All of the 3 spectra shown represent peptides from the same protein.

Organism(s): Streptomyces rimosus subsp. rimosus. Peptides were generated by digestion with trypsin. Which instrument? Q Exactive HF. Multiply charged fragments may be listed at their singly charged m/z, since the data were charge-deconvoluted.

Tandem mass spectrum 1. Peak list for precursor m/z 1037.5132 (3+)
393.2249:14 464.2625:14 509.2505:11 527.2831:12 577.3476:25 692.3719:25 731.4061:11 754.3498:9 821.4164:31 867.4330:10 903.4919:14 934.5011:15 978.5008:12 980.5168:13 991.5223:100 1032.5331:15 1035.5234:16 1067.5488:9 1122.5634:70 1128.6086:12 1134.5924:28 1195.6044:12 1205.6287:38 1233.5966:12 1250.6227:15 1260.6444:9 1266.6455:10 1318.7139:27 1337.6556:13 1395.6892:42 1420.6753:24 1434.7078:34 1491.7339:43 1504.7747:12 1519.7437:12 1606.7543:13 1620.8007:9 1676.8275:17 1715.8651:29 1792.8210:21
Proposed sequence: ADLNLVGSHAGVAIGEDGPSQMGLEDLAAFR
How sure: high, 99%
Ion assignments:
393.2249 14 y3
464.2625 14 y4
509.2505 11 ?
527.2831 12 b5
577.3476 25 y5
692.3719 25 y6
731.4061 11 ?
754.3498 9 ?
821.4164 31 y7
867.4330 10 ?
903.4919 14 ?
934.5011 15 y8
978.5008 12 b10
980.5168 13 ?
991.5223 100 y9
1032.5331 15 ?
1035.5234 16 b11
1067.5488 9 ?
1122.5634 70 y10
1128.6086 12 ?
1134.5924 28 b12
1195.6044 12 ?
1205.6287 38 b13
1233.5966 12 y11-NH3
1250.6227 15 y11
1260.6444 9 ?
1266.6455 10 ?
1318.7139 27 b14
1337.6556 13 y12
1395.6892 42 ?
1420.6753 24 ?
1434.7078 34 y13
1491.7339 43 y14
1504.7747 12 b16
1519.7437 12 ?
1606.7543 13 y15
1620.8007 9 ?
1676.8275 17 b18
1715.8651 29 ?
1792.8210 21 y17

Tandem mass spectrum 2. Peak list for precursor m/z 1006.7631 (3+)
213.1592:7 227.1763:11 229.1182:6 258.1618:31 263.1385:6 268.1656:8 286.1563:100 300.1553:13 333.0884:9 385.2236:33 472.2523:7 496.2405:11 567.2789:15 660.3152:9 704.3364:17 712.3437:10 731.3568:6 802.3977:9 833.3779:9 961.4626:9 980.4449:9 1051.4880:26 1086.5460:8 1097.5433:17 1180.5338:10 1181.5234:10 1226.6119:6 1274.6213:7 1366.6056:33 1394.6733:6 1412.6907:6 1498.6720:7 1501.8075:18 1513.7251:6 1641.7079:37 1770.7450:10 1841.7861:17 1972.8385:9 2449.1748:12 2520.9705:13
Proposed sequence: VWVLC[Carbamidomethyl]GDSEMAEGSMWEAFEHAGYEK
How sure: high, 99%
Ion assignments:
213.1592 7 int. VL
227.1763 11 ?
229.1182 6 ?
258.1618 31 a2
263.1385 6 ?
268.1656 8 ?
286.1563 100 b2
300.1553 13 ?
333.0884 9 int. C[Carbamidomethyl]GD
385.2236 33 b3
472.2523 7 ?
496.2405 11 y4
567.2789 15 y5
660.3152 9 ?
704.3364 17 y6
712.3437 10 ?
731.3568 6 ?
802.3977 9 ?
833.3779 9 y7
961.4626 9 ?
980.4449 9 y8
1051.4880 26 y9
1086.5460 8 ?
1097.5433 17 ?
1180.5338 10 y10
1181.5234 10 ?
1226.6119 6 ?
1274.6213 7 ?
1366.6056 33 y11
1394.6733 6 ?
1412.6907 6 ?
1498.6720 7 ?
1501.8075 18 ?
1513.7251 6 ?
1641.7079 37 y14
1770.7450 10 y15
1841.7861 17 y16
1972.8385 9 y17
2449.1748 12 ?
2520.9705 13 y22

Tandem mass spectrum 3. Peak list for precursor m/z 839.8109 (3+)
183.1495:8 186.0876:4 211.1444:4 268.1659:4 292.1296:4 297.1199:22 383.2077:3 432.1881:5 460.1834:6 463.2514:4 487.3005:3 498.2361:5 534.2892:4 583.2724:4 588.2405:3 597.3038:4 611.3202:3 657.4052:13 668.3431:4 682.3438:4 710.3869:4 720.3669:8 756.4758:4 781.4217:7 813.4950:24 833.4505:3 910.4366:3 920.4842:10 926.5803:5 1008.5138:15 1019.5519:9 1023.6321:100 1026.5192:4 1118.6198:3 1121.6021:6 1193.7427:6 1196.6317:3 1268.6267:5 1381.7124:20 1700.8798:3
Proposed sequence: IPWVDVATGSLGQGLPIGVGLALAGR
How sure: high, 99%
Ion assignments:
183.1495 8 a2
186.0876 4 int. GQ
211.1444 4 b2
268.1659 4 int. GLP
292.1296 4 ?
297.1199 22 ?
383.2077 3 int. PWV
432.1881 5 ?
460.1834 6 ?
463.2514 4 ?
487.3005 3 y5
498.2361 5 int. PWVD
534.2892 4 ?
583.2724 4 ?
588.2405 3 ?
597.3038 4 int. PWVDV
611.3202 3 b5
657.4052 13 y7
668.3431 4 int. PWVDVA
682.3438 4 ?
710.3869 4 b6
720.3669 8 ?
756.4758 4 y8
781.4217 7 b7
813.4950 24 y9
833.4505 3 ?
910.4366 3 ?
920.4842 10 ?
926.5803 5 y10
1008.5138 15 b10-H2O
1019.5519 9 ?
1023.6321 100 y11
1026.5192 4 b10
1118.6198 3 ?
1121.6021 6 b11-H2O
1193.7427 6 y13
1196.6317 3 b12
1268.6267 5 ?
1381.7124 20 b14
1700.8798 3 ?

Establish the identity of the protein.
Transketolase 2 (tktB, A0ABY3YVY9).

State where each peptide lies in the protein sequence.
IPWVDVATGSLGQGLPIGVGLALAGR (117-142), VWVLCGDSEMAEGSMWEAFEHAGYEK (151-176), ADLNLVGSHAGVAIGEDGPSQMGLEDLAAFR (407-437).

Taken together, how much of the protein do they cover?
83 of 623 amino acid residues (13%).